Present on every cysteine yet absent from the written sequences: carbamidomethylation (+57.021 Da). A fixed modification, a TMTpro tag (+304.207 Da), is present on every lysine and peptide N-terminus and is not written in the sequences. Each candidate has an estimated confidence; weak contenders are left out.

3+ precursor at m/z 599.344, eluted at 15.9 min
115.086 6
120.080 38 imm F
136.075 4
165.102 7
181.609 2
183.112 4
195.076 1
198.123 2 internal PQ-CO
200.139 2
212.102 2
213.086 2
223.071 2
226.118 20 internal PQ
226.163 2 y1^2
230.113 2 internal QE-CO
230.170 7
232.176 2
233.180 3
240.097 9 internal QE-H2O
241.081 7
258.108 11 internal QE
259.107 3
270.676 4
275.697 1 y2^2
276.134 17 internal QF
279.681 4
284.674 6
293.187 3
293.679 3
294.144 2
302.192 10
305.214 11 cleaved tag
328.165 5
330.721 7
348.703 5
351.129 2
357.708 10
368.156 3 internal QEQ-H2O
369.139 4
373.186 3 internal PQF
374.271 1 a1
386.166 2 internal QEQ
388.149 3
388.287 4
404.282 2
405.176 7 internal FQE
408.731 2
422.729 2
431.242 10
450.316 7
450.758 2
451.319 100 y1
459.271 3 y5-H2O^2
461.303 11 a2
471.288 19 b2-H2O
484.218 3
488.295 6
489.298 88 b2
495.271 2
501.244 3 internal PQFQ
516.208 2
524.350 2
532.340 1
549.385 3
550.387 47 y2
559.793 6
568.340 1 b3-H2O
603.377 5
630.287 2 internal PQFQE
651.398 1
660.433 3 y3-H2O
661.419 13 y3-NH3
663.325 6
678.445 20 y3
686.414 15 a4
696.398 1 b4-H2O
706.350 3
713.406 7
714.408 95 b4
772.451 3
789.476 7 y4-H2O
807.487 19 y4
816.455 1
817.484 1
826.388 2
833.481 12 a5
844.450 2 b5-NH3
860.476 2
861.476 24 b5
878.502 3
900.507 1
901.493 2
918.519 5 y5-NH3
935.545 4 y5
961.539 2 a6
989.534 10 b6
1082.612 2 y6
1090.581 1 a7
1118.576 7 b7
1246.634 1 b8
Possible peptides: {"PSPQFQEQVK": 0.99}
PTMs: only the fixed ones
Share of listed intensity explained: 75%
Bonds covered: 7 of 9
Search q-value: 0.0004
Species: Homo sapiens
Order not fixed by the main ion series: P1-S2, P3-Q4

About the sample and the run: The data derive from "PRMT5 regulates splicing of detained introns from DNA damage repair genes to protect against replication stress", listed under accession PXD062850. The sample was taken from Homo sapiens. Sample details: material: Merkel cell carcinoma cells. Cleaved with trypsin. How were the spectra acquired? On Orbitrap Eclipse, using HCD.